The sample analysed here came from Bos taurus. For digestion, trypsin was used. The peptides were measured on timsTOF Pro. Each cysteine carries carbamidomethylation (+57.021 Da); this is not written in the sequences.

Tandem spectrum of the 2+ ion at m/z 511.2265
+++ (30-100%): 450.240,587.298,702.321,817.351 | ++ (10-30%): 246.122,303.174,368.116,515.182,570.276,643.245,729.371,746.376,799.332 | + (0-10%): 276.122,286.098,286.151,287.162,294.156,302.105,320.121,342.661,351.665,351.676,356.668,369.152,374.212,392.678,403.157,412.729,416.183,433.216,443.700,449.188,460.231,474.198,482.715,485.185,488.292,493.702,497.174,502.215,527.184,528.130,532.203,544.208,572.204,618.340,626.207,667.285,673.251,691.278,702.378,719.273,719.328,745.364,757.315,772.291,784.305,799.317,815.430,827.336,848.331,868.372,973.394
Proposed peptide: GFDDHFQR
ID confidence: 99%
Calculated mass: 1020.4413 Da | Error: -2.8 ppm | Explained intensity: 65% | Bonds covered: 6 of 7 | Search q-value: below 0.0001 | Taxon: Bos taurus | Observed mass: 1020.438 Da | Order taken from the database: Q7-R8
Peak labels: 303.174 -> y2; 450.240 -> y3; 587.298 -> y4; 294.156 -> y4^2+; 702.321 -> y5; 351.665 -> y5^2+; 817.351 -> y6; 482.715 -> y7^2+; 320.121 -> b3; 572.204 -> b5; 719.273 -> b6; 286.151 -> y2-NH3; 433.216 -> y3-NH3; 570.276 -> y4-NH3; 342.661 -> y5-H2O^2+; 799.332 -> y6-H2O; 474.198 -> y7-NH3^2+; 544.208 -> a5; 691.278 -> a6; 502.215 -> precursor-H2O^2+; 368.116 -> DDH internal; 515.182 -> FDDH internal